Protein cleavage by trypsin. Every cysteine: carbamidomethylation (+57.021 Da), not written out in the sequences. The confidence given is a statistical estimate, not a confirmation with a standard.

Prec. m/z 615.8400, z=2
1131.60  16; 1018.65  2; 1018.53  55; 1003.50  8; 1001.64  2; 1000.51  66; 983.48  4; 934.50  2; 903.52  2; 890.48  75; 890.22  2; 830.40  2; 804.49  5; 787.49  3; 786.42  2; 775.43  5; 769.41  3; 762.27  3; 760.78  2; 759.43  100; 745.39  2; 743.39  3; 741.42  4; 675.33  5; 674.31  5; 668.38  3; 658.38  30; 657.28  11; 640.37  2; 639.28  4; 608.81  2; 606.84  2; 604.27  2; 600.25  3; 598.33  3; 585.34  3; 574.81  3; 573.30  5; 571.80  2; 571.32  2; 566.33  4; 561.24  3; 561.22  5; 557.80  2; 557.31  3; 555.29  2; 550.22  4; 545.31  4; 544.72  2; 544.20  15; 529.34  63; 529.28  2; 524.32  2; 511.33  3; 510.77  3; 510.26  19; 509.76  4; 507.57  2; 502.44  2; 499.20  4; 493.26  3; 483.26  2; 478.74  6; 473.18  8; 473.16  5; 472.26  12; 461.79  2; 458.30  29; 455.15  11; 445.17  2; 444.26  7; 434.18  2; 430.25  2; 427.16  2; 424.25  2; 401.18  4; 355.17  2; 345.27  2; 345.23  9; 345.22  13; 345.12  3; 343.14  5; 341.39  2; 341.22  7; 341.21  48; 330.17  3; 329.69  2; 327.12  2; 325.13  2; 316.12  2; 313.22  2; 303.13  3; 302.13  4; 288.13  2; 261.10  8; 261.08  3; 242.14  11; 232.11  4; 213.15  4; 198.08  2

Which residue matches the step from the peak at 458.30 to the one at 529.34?
The observed gap, 71.04, agrees with the residue mass of alanine (A), 71.04.

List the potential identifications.
VIQMTEAILGR
Certainty: secure, 99%

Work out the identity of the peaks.
345.23 (y3); 458.30 (y4); 529.34 (y5); 658.38 (y6); 329.69 (y6^2); 759.43 (y7); 890.48 (y8); 1018.53 (y9); 509.76 (y9^2); 1131.60 (y10); 341.22 (b3); 472.26 (b4); 573.30 (b5); 640.37 (y6-18); 741.42 (y7-18); 1000.51 (y9-18); 557.31 (y10-18^2); 557.80 (y10-17^2); 555.29 (b5-18); 313.22 (a3); 444.26 (a4); 545.31 (a5); 606.84 (p-18^2); 302.13 (TEA internal)